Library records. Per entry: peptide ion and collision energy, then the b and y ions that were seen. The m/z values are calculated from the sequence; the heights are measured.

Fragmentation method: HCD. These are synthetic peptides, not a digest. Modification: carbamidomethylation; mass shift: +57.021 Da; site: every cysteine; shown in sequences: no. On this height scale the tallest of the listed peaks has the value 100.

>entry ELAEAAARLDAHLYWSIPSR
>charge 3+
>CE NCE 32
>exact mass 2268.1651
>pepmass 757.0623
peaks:
175.1190 (30) y1; 243.1339 (33) b2; 314.1711 (17) b3; 359.2037 (28) y3; 559.3198 (37) y5; 624.8202 (60) b12^2; 656.3250 (13) b7; 681.3622 (28) b13^2
729.3804 (80) y12^2; 745.3992 (81) y6; 878.4681 (25) y15^2; 899.4496 (12) b16^2; 908.4625 (100) y7; 913.9866 (36) y16^2; 978.5079 (43) y17^2; 1014.0265 (69) y18^2
1021.5466 (37) y8; 1040.5371 (45) b10; 1111.5742 (42) b11

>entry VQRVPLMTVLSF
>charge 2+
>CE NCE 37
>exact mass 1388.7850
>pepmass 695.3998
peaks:
166.0863 (64) y1; 228.1343 (8) b2; 253.1183 (87) y2; 347.2239 (15) b6^2; 366.2024 (2) y3; 384.2354 (35) b3; 412.7442 (7) b7^2; 463.2680 (37) b8^2
483.3038 (28) b4; 512.8022 (3) b9^2; 693.4406 (47) b6; 824.4811 (41) b7; 925.5288 (100) b8; 1024.5972 (75) b9; 1137.6813 (22) b10; 1162.6653 (3) y10

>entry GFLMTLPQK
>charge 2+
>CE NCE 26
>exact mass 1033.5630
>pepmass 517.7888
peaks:
147.1128 (5) y1; 205.0972 (40) b2; 275.1714 (1) y2; 318.1812 (39) b3; 359.2018 (2) y6^2; 372.2242 (55) y3; 415.7439 (11) y7^2; 449.2217 (3) b4
485.3082 (15) y4; 489.2781 (1) y8^2; 550.2694 (2) b5; 586.3559 (64) y5; 663.3535 (2) b6; 717.3964 (100) y6; 830.4804 (57) y7

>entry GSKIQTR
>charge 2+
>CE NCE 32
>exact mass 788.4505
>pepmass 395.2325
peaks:
145.0608 (4) b2; 175.1190 (9) y1; 273.1557 (4) b3; 276.1666 (10) y2; 323.2057 (19) y5^2; 366.7218 (7) y6^2; 404.2252 (55) y3; 514.2984 (1) b5
517.3093 (100) y4; 615.3461 (1) b6; 645.4042 (18) y5; 732.4363 (1) y6

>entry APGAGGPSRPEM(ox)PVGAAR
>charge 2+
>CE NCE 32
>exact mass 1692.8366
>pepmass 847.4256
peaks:
175.1190 (100) y1; 226.1186 (21) b3; 297.1557 (14) b4; 354.1772 (12) b5; 411.1987 (14) b6; 562.7613 (14) b12^2; 570.3358 (30) y6; 717.3712 (21) y7
724.8512 (13) b16^2; 751.3846 (40) b9; 763.3806 (25) y16^2; 943.4666 (17) y9; 977.4799 (83) b11; 1124.5153 (12) b12; 1519.7322 (24) b17

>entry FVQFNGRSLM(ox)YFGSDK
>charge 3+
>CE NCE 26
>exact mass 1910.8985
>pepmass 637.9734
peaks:
147.1128 (4) y1; 247.1441 (18) b2; 375.2027 (8) b3; 406.1932 (4) y4; 553.2617 (3) y5; 638.8032 (9) y11^2; 695.8246 (16) y12^2; 716.3250 (3) y6
769.3588 (49) y13^2; 825.8903 (4) b14^2; 833.3881 (100) y14^2; 863.3604 (2) y7; 882.9223 (10) y15^2

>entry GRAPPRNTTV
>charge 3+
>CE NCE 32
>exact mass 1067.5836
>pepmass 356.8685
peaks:
118.0863 (51) y1; 191.6135 (8) b4^2; 214.1299 (43) b2; 285.1670 (100) b3; 318.1904 (43) b6^2; 375.2119 (65) b7^2; 425.7357 (32) b8^2; 476.2596 (9) b9^2